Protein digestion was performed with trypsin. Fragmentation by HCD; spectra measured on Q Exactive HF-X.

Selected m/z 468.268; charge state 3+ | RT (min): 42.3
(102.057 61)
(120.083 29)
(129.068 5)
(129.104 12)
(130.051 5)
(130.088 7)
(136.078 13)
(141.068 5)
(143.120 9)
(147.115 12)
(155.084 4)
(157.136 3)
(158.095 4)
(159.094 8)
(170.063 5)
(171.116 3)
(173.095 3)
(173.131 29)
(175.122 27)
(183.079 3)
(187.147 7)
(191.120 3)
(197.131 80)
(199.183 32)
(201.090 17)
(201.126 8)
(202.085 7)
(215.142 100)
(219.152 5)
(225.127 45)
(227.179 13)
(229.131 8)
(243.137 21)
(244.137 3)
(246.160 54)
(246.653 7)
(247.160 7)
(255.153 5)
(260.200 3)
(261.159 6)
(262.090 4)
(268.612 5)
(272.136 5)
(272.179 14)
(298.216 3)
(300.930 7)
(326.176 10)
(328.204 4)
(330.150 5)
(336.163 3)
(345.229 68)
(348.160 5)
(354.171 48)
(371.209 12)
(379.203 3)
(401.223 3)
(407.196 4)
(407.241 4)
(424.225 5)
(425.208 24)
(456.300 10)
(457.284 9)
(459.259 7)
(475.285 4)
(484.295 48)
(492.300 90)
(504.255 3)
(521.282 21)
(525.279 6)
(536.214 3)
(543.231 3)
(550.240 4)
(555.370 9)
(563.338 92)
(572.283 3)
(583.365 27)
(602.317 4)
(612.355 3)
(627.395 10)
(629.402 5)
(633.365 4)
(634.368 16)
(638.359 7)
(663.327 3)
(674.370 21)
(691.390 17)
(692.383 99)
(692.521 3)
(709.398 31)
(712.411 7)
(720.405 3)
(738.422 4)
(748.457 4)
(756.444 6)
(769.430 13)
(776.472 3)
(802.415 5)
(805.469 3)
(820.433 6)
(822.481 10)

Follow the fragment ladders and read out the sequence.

The neutral mass calculated from the precursor m/z 468.268 and charge 3+ is 1401.782 Da.

Reading the y ions from the C-terminus, with water plus a proton (19.018) as the start:
y1 147.115: +128.097 = K
y2 260.200: +113.085 = L/I
y3 407.241: +147.041 = M(+15.99)
y4 521.282: +114.041 = N
y5 634.368: +113.086 = L/I
y6 691.390: +57.022 = G
y7 820.433: +129.043 = E
From the final y ion to the full peptide (MH+): 582.36 = a gap of unknown composition

Beginning at a proton (1.007), read the b ions from the N-terminus:
b2 272.136: +271.129 = tentatively D + R, order unknown
b3 371.209: +99.073 = V
b4 484.295: +113.086 = L/I
b5 583.365: +99.070 = V
b6 712.411: +129.046 = E
b7 769.430: +57.019 = G

Putting the steps together: {271.129}VLVEGLNM(ox)LK. This is not a full sequence. L is written for L/I.

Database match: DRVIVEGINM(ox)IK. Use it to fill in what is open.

271.129 Da is DR, whose residues add up to 271.128.
Whole peptide: calculated 1401.765 Da, measured 1401.782.

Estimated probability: 99%
Peak assignments: y1 147.115, y2 260.200, y3 407.241, y4 521.282, y5 634.368, y6 691.390, y7 820.433, b2 272.136, b3 371.209, b4 484.295, b5 583.365, b6 712.411, b7 769.430, y1-H2O 129.104, y1-NH3 130.088, y4-CH4SO 457.284, y4-NH3 504.255, y6-CH4SO 627.395, y6-NH3 674.370, y7-H2O 802.415, a4 456.300, a5 555.370, E immonium 102.057
Probably mixed in: ELEAFVAR (2+), giving y1 175.122, b2 243.137, y2 246.160, y3 345.229, y4 492.300, y5 563.338, y6 692.383, y7 805.469